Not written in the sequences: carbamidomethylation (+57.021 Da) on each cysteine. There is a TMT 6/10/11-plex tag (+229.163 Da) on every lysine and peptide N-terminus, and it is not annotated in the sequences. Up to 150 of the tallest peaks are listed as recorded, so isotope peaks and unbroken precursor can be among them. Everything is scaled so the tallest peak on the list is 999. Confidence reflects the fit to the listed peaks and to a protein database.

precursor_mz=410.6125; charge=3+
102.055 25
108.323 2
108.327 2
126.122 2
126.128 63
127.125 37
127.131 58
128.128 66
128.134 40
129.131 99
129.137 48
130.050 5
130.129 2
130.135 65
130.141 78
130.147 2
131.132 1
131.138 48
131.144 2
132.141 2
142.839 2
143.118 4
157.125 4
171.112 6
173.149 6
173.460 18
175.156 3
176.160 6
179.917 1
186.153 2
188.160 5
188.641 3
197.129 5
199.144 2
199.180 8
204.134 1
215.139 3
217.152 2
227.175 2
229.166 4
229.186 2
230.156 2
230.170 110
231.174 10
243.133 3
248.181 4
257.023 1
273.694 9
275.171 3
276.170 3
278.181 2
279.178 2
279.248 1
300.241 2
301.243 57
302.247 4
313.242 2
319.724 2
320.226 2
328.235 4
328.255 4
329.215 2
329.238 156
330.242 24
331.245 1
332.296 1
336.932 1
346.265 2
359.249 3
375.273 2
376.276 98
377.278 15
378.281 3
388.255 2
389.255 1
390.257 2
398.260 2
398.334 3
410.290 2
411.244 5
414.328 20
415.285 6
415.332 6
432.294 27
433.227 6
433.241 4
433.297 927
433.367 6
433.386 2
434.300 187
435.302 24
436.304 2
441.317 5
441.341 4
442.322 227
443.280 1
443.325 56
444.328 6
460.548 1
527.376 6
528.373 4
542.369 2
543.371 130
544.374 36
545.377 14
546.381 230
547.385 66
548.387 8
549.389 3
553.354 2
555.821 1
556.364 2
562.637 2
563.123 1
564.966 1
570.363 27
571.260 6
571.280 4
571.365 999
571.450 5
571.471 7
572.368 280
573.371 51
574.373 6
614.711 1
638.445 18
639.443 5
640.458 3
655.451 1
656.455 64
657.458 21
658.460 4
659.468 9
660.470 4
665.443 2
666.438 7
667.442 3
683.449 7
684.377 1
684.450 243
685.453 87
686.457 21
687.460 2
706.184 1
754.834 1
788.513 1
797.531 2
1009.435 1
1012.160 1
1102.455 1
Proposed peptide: VLEILGK
Match confidence: 0.99
Next best: none found
PTMs: only the fixed ones; Theoretical neutral mass: 1228.8161 Da; Cleavages seen: 6 of 6; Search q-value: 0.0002; Precursor neutral mass: 1228.816 Da; Order taken from the database: none
Annotation: 102.055 E immonium; 126.122 reporter; 126.128 reporter; 127.125 reporter; 127.131 reporter; 128.128 reporter; 128.134 reporter; 129.131 reporter; 129.137 reporter; 130.129 reporter; 130.135 reporter; 130.141 reporter; 130.147 reporter; 131.132 reporter; 131.138 reporter; 131.144 reporter; 132.141 reporter isotope; 143.118 internal-LG-CO; 171.112 internal-LG; 188.641 y1++; 199.180 internal-IL-CO; 215.139 internal-LE-CO; 217.152 y2++; 227.175 internal-IL; 230.170 tag ion; 231.174 tag ion isotope; 243.133 internal-LE; 273.694 y3++; 301.243 a1+; 302.247 a1+ isotope; 329.238 b1+; 330.242 b1+ isotope; 331.245 b1+ 2nd isotope; 359.249 y1-NH3+; 376.276 y1+; 377.278 y1+ isotope; 378.281 y1+ 2nd isotope; 414.328 a2+; 415.285 y2-H2O+; 415.332 a2+ isotope; 433.297 y2+; 434.300 y2+ isotope; 435.302 y2+ 2nd isotope; 436.304 y2+ 3rd isotope; 442.322 b2+; 443.325 b2+ isotope; 444.328 b2+ 2nd isotope; 528.373 y3-H2O+; 543.371 a3+; 544.374 a3+ isotope; 545.377 a3+ 2nd isotope; 546.381 y3+; 547.385 y3+ isotope; 548.387 y3+ 2nd isotope; 549.389 y3+ 3rd isotope; 553.354 b3-H2O+; 571.365 b3+; 572.368 b3+ isotope; 573.371 b3+ 2nd isotope; 574.373 b3+ 3rd isotope; 656.455 a4+; 657.458 a4+ isotope; 658.460 a4+ 2nd isotope; 659.468 y4+; 660.470 y4+ isotope; 666.438 b4-H2O+; 667.442 b4-H2O+ isotope; 684.450 b4+; 685.453 b4+ isotope; 686.457 b4+ 2nd isotope; 687.460 b4+ 3rd isotope; 788.513 y5+; 797.531 b5+

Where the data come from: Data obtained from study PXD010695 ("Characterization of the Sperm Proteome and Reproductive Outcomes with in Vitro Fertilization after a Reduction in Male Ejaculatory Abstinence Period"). The sample material stems from Homo sapiens. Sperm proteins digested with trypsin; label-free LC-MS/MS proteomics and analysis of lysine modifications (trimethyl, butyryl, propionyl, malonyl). Recorded for this sample: material: sperm from semen; clinical group: normal. The protease used was trypsin. MS instrument: Orbitrap Fusion | fragmentation: HCD.